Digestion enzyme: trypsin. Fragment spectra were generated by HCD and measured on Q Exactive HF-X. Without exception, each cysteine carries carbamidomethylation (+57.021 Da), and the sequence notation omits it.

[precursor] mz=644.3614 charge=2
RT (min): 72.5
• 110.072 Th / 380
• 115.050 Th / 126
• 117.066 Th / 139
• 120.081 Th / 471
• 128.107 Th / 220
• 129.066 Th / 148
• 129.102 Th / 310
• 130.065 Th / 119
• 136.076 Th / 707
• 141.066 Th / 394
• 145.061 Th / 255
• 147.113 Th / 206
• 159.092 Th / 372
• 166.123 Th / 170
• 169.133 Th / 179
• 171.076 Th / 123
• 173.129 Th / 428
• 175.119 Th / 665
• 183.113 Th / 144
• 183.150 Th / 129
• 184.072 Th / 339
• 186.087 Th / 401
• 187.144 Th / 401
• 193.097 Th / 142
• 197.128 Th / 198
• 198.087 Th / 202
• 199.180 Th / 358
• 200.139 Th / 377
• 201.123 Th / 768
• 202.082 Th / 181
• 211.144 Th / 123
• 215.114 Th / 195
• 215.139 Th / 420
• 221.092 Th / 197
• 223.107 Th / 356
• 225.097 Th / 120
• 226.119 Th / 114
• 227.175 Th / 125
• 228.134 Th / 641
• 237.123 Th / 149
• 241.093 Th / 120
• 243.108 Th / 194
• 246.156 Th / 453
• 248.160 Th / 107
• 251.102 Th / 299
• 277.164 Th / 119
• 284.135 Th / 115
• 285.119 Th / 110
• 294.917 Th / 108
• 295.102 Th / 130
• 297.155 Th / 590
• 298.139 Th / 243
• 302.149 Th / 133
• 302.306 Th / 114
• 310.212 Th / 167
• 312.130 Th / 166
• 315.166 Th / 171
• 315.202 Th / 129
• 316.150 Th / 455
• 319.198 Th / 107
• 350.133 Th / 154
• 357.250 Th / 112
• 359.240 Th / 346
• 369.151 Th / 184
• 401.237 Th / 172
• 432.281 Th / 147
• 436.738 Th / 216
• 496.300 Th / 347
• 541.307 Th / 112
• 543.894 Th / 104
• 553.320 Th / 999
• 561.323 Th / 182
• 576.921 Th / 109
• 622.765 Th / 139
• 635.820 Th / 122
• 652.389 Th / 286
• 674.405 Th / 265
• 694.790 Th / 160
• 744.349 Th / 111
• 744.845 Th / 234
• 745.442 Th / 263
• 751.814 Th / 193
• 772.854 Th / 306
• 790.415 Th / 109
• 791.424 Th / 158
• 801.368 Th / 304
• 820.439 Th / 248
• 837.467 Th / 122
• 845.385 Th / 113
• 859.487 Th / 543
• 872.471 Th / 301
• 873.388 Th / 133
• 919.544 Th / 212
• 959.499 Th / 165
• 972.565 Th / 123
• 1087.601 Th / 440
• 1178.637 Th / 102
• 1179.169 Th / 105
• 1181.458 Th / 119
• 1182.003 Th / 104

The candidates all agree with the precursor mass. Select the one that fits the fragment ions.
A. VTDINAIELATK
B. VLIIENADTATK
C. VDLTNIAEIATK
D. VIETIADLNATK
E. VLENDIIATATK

A fits best. Matching b and y ions: 12 for A, 3 for B, 7 for C, 3 for D and 3 for E.

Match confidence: very strong
Fragment annotation:
147.113  y1 +K
248.160  y2 +T
319.198  y3 +A
432.281  y4 +L
561.323  y5 +E
674.405  y6 +I
745.442  y7 +A
859.487  y8 +N
972.565  y9 +I
1087.601  y10 +D
201.123  b2 +VT
316.150  b3 +D
129.102  y1-H2O
183.113  b2-H2O
298.139  b3-H2O
173.129  a2